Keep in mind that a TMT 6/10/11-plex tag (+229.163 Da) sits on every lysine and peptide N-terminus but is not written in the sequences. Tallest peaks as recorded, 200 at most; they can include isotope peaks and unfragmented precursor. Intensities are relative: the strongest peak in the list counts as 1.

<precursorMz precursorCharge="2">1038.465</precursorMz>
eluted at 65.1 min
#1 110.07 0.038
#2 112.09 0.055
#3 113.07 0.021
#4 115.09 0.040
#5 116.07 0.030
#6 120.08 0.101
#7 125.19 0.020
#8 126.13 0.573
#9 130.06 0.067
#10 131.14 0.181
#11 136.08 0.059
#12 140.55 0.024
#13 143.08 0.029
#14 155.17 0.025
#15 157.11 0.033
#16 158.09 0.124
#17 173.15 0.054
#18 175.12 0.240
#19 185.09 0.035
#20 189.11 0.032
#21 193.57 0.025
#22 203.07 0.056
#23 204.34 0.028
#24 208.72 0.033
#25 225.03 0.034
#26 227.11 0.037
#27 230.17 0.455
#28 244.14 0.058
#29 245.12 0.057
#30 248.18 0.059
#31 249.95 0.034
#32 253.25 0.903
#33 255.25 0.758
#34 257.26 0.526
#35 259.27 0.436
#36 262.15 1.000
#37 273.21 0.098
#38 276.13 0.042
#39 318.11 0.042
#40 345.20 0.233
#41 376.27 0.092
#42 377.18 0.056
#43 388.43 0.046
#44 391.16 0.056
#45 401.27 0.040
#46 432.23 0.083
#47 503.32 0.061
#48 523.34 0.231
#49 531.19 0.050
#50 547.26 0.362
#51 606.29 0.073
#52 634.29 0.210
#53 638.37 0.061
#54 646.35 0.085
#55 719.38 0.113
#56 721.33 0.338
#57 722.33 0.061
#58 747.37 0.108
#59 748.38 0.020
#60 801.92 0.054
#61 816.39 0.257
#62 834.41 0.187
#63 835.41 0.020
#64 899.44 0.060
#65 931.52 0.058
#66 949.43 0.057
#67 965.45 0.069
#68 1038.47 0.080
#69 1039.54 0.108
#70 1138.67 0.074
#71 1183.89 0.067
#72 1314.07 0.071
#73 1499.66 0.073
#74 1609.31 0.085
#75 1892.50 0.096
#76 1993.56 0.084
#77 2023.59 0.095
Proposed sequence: DSDSLSMFQDAMAADSR (confidence 0.99)
Mods: only the fixed ones | Elemental formula: C81[13C]4H135N22[15N]O33S2 | Share of listed intensity explained: 50% | Bonds covered: 11 of 16 | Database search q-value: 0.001 | Observed mass: 2074.915 Da | Stretches of unproven order: F8-D10, A11-A14
Annotation:
112.09 → imm(R-NH3)
120.08 → imm(F)
126.13 → reporter
131.14 → reporter
157.11 → y1-H2O+
158.09 → y1-NH3+
175.12 → y1+
230.17 → intact tag
244.14 → y2-H2O+
245.12 → y2-NH3+
262.15 → y2+
318.11 → internal-DAM
345.20 → b1+
377.18 → y3+
391.16 → internal-FQD
432.23 → b2+
547.26 → b3+
606.29 → a4+
634.29 → b4+
719.38 → a5+
721.33 → y7+
722.33 → y7+ M+1
747.37 → b5+
748.38 → b5+ M+1
816.39 → b6-H2O+
834.41 → b6+
835.41 → b6+ M+1
965.45 → b7+
1038.47 → parent++

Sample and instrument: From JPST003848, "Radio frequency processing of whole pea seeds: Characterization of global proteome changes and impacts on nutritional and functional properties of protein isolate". The biological material was derived from Lathyrus oleraceus subsp. oleraceus. Conditions of this sample: material: seed protein isolate. The peptides result from digestion with trypsin. Source instrument: Q Exactive.